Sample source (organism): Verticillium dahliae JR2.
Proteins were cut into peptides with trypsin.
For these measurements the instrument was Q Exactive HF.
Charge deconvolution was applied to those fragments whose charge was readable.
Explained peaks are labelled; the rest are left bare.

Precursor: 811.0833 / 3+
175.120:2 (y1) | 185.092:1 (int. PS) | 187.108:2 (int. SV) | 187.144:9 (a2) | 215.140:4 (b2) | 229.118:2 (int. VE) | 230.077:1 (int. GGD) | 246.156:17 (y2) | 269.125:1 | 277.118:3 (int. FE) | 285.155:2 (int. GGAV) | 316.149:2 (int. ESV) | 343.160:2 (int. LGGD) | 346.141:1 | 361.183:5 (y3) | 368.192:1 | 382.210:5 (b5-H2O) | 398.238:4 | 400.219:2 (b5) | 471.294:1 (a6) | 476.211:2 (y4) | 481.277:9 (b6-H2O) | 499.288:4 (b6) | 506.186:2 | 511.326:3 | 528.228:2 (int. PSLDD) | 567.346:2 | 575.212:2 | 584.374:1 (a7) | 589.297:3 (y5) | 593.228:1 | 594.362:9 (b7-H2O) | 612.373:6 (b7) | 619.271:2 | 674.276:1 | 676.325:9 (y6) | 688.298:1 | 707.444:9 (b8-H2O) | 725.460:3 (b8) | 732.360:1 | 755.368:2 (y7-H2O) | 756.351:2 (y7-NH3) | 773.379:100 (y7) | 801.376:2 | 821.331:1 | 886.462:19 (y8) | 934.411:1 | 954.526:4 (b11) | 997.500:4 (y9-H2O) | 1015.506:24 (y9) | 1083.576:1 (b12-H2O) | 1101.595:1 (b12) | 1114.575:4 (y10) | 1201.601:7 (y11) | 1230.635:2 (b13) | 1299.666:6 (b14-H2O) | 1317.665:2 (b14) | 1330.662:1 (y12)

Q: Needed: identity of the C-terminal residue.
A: Arginine [R].

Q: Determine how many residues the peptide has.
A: Peptide length = 24 residues.

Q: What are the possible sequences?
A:
#1 TIGGAVLLGGDFESVELPSLDDAR 0.99

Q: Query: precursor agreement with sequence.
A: m/z calculated: 811.0832. Resulting error: +0.1 ppm.

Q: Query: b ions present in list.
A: b2, b5, b6, b7, b8, b11, b12, b13 and b14.